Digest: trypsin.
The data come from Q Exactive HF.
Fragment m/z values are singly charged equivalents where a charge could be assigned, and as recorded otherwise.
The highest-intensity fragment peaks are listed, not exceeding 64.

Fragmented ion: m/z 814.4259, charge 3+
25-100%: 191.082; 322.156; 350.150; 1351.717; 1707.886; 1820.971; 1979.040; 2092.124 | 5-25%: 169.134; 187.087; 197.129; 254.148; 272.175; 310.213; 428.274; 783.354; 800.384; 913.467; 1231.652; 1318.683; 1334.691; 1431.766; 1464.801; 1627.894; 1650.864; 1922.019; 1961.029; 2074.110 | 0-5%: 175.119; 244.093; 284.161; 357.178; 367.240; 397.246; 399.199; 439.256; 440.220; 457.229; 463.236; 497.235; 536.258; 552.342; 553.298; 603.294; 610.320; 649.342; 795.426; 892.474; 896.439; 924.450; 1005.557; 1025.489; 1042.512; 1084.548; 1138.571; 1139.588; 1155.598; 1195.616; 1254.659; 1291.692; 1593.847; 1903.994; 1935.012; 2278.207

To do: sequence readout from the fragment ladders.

Precursor (3+) at m/z 814.4259: neutral mass 2440.256 Da.

y series | from C-terminus | start H2O + H+ (19.018):
y1 175.119: +156.101 = R
y2 272.175: +97.056 = P
y3 428.274: +156.099 = R
y? 800.384: +372.110 = an unassigned stretch
y? 913.467: +113.083 = L/I
y? 1042.512: +129.045 = E
y? 1155.598: +113.086 = L/I
y? 1254.659: +99.061 = V
y? 1351.717: +97.058 = P
y? 1464.801: +113.084 = L/I
y? 1593.847: +129.046 = E
y? 1650.864: +57.017 = G
y? 1707.886: +57.022 = G
y? 1820.971: +113.085 = L/I
y? 1922.019: +101.048 = T
y? 1979.040: +57.021 = G
y? 2092.124: +113.084 = L/I
y? 2278.207: +186.083 = W
The whole peptide (MH+) lies 163.06 above the last y ion, matching Y

Start at 1.007 (a proton) and follow the b series from the N-terminus:
b2 350.150: +349.143 = possibly W + Y
b3 463.236: +113.086 = L/I

That gives YWLGTLGGELPVLEL{372.110}RPR; these steps do not settle the rest. L is written for L/I.

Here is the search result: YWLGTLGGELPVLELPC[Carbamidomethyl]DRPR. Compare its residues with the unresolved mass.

The gap of 372.110 is PC[Carbamidomethyl]D, calculated 372.110.
Its calculated mass is 2440.257 Da, and the precursor gives 2440.256.

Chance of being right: 0.99
Marked peaks:
m/z 169.13: PV-CO internal
m/z 175.12: y1
m/z 197.13: PV internal
m/z 244.09: GGE internal
m/z 272.18: y2
m/z 310.21: LPV internal
m/z 322.16: a2
m/z 350.15: b2
m/z 357.18: LGGE internal
m/z 428.27: y3
m/z 439.26: ELPV internal
m/z 463.24: b3
m/z 552.34: PVLEL internal
m/z 603.29: b5-H2O
m/z 783.35: y6-NH3
m/z 800.38: y6
m/z 896.44: y7-NH3
m/z 913.47: y7
m/z 1025.49: y8-NH3
m/z 1042.51: y8
m/z 1138.57: y9-NH3
m/z 1155.60: y9
m/z 1254.66: y10
m/z 1334.69: y11-NH3
m/z 1351.72: y11
m/z 1464.80: y12
m/z 1593.85: y13
m/z 1650.86: y14
m/z 1707.89: y15
m/z 1820.97: y16
m/z 1903.99: y17-H2O
m/z 1922.02: y17
m/z 1961.03: y18-H2O
m/z 1979.04: y18
m/z 2074.11: y19-H2O
m/z 2092.12: y19
m/z 2278.21: y20